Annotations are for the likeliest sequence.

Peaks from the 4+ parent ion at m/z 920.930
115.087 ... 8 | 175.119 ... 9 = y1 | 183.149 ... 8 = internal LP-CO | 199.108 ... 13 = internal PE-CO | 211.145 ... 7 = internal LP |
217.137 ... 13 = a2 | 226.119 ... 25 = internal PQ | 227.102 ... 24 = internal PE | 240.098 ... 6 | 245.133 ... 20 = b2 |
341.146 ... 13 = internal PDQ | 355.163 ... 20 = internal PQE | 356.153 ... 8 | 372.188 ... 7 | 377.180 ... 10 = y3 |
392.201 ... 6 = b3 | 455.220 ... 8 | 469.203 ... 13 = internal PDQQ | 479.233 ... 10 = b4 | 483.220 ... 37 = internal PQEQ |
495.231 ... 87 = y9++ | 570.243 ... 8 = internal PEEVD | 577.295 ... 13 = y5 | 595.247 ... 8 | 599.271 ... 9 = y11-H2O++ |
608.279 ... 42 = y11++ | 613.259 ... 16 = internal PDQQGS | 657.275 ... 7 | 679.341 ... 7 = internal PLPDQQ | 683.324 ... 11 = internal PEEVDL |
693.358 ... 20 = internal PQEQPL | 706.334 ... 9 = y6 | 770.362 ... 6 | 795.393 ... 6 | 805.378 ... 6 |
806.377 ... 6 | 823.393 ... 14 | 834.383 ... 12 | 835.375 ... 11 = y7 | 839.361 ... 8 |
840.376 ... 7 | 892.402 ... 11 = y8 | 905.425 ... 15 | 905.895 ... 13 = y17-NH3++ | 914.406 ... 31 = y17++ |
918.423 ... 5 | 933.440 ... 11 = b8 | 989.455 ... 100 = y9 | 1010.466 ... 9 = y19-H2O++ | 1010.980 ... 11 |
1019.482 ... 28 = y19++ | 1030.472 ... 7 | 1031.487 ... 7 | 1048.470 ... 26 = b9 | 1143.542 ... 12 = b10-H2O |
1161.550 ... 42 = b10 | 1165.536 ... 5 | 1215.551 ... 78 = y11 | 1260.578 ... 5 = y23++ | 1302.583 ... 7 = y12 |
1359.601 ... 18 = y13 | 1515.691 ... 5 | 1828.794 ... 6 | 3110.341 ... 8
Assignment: MLFSPEEVDLPQEQPLPDQQGSPEPGEESLSDR [0.99]
Chemical formula: C157H242N40O60S; Monoisotopic mass: 3679.6836 Da; Matched intensity: 82%; Bonds covered: 18 of 32; Protein match: Prolyl 3-hydroxylase 1 (P3h1, Q3V1T4); Organism: Mus musculus; Measured neutral mass: 3679.691 Da; Stretches of unproven order: M1-L2, P5-V8, P11-Q14, P15-L16, P17-Q20, P23-E24, S29-L30, S31-D32

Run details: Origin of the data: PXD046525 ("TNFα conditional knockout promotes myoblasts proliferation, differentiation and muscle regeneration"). Species: Mus musculus. The sample: material: primary myoblasts; genotype: floxed control (Tnf flox); time: 2 days differentiation; extract: cytoplasmic protein fraction. Enzyme: trypsin. MS/MS on Orbitrap Exploris 480, fragmentation by HCD.